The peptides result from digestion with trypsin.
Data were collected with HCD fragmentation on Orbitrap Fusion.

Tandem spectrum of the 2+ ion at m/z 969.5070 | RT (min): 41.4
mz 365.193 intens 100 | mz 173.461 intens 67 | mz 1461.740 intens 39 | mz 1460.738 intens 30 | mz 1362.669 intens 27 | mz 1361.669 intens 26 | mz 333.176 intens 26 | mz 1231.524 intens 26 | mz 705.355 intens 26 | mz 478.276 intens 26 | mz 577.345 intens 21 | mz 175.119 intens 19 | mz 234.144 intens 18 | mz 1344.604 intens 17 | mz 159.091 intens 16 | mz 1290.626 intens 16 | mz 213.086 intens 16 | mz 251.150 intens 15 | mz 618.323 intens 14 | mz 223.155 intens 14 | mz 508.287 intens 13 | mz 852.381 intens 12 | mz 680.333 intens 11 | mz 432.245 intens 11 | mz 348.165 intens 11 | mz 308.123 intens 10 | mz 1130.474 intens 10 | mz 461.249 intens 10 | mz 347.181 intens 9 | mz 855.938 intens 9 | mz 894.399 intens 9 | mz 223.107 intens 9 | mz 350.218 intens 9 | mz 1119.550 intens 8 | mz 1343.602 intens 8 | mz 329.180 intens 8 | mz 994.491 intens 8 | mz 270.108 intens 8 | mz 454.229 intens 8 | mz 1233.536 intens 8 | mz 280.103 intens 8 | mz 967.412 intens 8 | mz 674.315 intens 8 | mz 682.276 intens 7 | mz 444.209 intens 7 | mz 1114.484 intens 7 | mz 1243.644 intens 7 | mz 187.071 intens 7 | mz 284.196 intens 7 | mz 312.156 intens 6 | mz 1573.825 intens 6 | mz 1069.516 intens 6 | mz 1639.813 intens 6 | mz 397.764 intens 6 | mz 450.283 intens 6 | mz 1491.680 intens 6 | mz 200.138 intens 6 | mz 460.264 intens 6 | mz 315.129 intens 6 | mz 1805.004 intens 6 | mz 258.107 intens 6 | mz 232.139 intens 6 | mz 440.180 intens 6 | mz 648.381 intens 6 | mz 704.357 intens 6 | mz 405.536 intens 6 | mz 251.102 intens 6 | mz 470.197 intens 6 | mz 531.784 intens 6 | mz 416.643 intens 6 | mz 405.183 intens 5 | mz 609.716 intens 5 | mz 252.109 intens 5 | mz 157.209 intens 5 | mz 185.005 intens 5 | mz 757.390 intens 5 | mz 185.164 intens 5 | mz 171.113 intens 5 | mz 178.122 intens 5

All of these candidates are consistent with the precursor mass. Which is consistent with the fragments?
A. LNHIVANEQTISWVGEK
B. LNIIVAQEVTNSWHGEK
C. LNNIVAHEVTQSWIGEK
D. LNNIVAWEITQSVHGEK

The answer is LNHIVANEQTISWVGEK, option A. How many b and y ions does each candidate match? 13 for A, 2 for B, 2 for C and 2 for D.

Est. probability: 99%
Annotated peaks:
| m/z | ion |
|---|---|
| 159.091 | imm. W |
| 200.138 | a2 |
| 284.196 | internal IVA |
| 315.129 | internal ANE |
| 333.176 | y3 |
| 347.181 | b3-H2O |
| 348.165 | b3-NH3 |
| 350.218 | internal HIV |
| 365.193 | b3 |
| 432.245 | y4 |
| 450.283 | a4 |
| 460.264 | b4-H2O |
| 461.249 | b4-NH3 |
| 478.276 | b4 |
| 577.345 | b5 |
| 618.323 | y5 |
| 648.381 | b6 |
| 705.355 | y6 |
| 855.938 | y15^2 |
| 1290.626 | y11 |
| 1361.669 | y12 |
| 1362.669 | y12 iso1 |
| 1460.738 | y13 |
| 1461.740 | y13 iso1 |
| 1573.825 | y14 |